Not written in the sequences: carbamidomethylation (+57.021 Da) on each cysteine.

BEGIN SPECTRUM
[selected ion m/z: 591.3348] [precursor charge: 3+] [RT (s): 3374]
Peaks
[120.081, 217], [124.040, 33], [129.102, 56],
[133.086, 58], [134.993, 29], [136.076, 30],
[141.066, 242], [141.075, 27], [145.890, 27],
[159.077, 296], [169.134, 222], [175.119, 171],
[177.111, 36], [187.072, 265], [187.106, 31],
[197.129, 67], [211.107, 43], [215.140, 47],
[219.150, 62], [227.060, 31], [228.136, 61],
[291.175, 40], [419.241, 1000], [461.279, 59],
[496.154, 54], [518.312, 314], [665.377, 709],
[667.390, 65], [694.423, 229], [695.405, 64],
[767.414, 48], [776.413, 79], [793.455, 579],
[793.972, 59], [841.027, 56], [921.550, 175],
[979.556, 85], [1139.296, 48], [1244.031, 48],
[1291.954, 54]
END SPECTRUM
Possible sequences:
* GEPVLRDIVQFVPFR	near certain, 99%
Precursor mass error: +2.5 ppm
Intensity explained: 76%
Labelled peaks:
| m/z | ion |
|---|---|
| 120.081 | immonium F |
| 159.077 | a2+ |
| 169.134 | int(PV-CO) |
| 175.119 | y1+ |
| 187.072 | b2+ |
| 197.129 | int(PV) |
| 228.136 | int(VQ) |
| 419.241 | y3+ |
| 518.312 | y4+ |
| 665.377 | y5+ |
| 694.423 | int(PVLRDI) |
| 695.405 | y11++ |
| 767.414 | b7+ |
| 776.413 | y6-NH3+ |
| 793.455 | y13++ |
| 979.556 | b9+ |

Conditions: The sample analysed here came from Homo sapiens. Digested with trypsin. Peptides were fragmented with HCD.